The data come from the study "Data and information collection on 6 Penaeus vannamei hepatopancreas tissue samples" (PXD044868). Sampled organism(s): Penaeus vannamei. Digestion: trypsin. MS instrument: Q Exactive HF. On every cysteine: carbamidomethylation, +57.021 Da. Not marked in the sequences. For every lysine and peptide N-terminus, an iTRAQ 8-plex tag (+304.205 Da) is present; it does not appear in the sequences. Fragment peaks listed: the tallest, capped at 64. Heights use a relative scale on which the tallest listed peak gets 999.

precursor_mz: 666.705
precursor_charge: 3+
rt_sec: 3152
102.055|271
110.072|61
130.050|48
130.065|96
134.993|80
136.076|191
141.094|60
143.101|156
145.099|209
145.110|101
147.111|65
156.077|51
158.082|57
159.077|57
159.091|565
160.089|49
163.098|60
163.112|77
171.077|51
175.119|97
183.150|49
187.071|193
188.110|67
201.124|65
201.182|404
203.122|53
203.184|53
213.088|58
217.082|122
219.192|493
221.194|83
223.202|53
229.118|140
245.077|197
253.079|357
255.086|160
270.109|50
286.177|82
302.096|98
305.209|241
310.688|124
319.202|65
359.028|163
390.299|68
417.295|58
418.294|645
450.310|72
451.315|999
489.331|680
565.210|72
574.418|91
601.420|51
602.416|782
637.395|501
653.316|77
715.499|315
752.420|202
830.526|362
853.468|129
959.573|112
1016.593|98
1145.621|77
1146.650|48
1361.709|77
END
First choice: LALIDEGETDWK
Conf.: 0.99
Alternative assignments: -
Modifications: only the fixed ones
Elemental formula: C76[13C]14H144N20[15N]2O28
Monoisotopic mass: 1997.0931 Da
Bonds covered: 11 of 11
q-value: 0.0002
From protein: Inorganic pyrophosphatase (C7M84_006569, A0A3R7PKM8)
Protein positions: 185-196
Neutral mass: 1997.093 Da
Order not shown by the fragments: none
Ions assigned:
  451.315 y1
  637.395 y2
  319.202 y2^2+
  752.420 y3
  853.468 y4
  418.294 b1
  489.331 b2
  602.416 b3
  715.499 b4
  830.526 b5
  959.573 b6
  1016.593 b7
  1145.621 b8
  1361.709 b10
  310.688 y2-NH3^2+
  390.299 a1
  574.418 a3
  159.077 EG-CO internal
  187.071 EG internal
  201.124 ID-CO internal
  217.082 TD internal
  229.118 ID internal
  245.077 DE internal
  302.096 DEG internal
  102.055 E immonium
  159.091 W immonium
  305.209 intact tag